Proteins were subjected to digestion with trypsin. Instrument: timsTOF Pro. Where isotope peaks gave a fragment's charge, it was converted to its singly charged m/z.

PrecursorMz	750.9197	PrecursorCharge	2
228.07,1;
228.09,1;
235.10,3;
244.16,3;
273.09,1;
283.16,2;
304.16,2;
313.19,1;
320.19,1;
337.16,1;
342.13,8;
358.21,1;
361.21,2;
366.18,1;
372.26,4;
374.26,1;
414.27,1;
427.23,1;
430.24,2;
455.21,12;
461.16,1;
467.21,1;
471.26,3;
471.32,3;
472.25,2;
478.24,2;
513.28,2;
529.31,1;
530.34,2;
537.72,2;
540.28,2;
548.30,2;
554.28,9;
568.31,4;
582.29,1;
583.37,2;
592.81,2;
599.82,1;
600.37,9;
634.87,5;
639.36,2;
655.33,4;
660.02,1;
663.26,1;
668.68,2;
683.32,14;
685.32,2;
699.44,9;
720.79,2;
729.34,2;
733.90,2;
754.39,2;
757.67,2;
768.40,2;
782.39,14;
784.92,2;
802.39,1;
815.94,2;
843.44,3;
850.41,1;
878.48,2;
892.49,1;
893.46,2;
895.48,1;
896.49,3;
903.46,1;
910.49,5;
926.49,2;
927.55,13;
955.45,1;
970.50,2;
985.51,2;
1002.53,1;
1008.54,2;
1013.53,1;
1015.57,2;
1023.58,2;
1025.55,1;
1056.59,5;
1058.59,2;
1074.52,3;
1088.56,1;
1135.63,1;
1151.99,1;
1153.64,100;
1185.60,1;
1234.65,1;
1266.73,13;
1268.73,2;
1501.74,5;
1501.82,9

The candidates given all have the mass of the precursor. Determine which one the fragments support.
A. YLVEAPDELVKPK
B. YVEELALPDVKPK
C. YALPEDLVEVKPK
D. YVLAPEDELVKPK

Choose C, YALPEDLVEVKPK. b and y ions with a match: 3 for A, 3 for B, 11 for C and 3 for D.

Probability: 99%
Ions assigned:
ion	m/z
b2	235.10
y2	244.16
PED internal	342.13
y3	372.26
y4	471.32
PEDLV internal	554.28
y5	600.37
PEDLVE internal	683.32
y6	699.44
b7	802.39
y8	927.55
y9	1056.59
y10-H2O	1135.63
y10	1153.64
y11	1266.73